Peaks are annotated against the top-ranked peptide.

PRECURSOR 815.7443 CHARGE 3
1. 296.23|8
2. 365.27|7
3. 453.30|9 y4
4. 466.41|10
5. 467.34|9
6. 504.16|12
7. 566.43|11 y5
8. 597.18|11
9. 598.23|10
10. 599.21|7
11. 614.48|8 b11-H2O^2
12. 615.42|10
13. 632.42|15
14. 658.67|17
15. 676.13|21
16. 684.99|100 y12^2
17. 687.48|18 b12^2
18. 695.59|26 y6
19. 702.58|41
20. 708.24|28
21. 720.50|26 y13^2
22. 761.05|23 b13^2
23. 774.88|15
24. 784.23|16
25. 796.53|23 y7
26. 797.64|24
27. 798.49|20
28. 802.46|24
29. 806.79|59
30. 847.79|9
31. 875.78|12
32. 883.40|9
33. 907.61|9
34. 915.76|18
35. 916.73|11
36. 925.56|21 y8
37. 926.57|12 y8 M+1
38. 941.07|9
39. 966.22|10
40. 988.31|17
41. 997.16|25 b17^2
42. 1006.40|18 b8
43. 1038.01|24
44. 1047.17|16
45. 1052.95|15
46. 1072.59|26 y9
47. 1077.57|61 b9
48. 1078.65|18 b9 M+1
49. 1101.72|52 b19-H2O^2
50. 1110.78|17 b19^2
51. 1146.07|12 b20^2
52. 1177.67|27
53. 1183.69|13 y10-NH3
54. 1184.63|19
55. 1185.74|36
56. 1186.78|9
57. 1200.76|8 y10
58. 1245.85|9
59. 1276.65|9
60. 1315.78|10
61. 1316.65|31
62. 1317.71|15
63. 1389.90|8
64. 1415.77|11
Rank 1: TEYHNLTFAPAQFETEIVQAK[Label:13C(6)15N(2)] (prob. 0.99)
Bonds covered: 11 of 20
Precursor neutral mass: 2444.211 Da
Order not shown by the fragments: T1-F8, P10-A11, V18-Q19

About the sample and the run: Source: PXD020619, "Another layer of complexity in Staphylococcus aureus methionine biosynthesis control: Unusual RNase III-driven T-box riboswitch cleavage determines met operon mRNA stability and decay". The sample originates from Staphylococcus aureus subsp. aureus str. Newman. Sample conditions: strain: Newman; material: cells; medium: chemically defined medium without methionine; treatment: methionine addition after methionine deprivation; dose: 10 mM methionine. Peptides were generated by digestion with trypsin. MS2 resolution: low (0.5 m/z tolerance).